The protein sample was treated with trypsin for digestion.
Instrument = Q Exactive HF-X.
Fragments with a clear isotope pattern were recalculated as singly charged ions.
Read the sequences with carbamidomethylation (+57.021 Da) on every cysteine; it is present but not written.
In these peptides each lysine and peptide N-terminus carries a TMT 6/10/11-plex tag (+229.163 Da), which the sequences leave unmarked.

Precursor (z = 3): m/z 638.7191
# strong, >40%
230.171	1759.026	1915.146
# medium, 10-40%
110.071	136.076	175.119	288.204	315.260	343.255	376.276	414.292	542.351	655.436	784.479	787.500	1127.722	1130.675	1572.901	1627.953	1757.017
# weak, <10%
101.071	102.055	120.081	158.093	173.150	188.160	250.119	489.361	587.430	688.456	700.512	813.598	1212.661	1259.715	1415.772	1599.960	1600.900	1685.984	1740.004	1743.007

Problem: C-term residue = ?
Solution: It is arginine (R).

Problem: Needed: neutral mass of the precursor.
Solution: Computed: 1913.135 Da. Method: (m/z − 1.00728) × 3.

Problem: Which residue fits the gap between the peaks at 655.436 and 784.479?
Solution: The gap comes to 129.043. The residue that fits is glutamate (E), residue mass 129.043.

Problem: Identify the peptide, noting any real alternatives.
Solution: LAQLELENKELR 0.99

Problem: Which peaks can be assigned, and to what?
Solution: 101.071 immonium Q, 102.055 immonium E, 158.093 y1-NH3, 175.119 y1, 230.171 whole tag, 288.204 y2, 315.260 a1, 343.255 b1, 414.292 b2, 542.351 b3, 655.436 b4, 784.479 b5, 1130.675 y7, 1259.715 y8

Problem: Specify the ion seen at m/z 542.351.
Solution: That's b3 at m/z 542.351, in other words the first 3 residues (LAQ), charge 1+.

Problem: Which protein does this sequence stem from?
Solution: Suppressor of IKBKE 1 (SIKE1, Q9BRV8), residues 170 to 181.

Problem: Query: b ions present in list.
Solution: b1, b2, b3, b4 and b5.

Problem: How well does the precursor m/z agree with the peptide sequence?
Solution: Compared with the calculated m/z (638.7190), the error amounts to +0.2 ppm.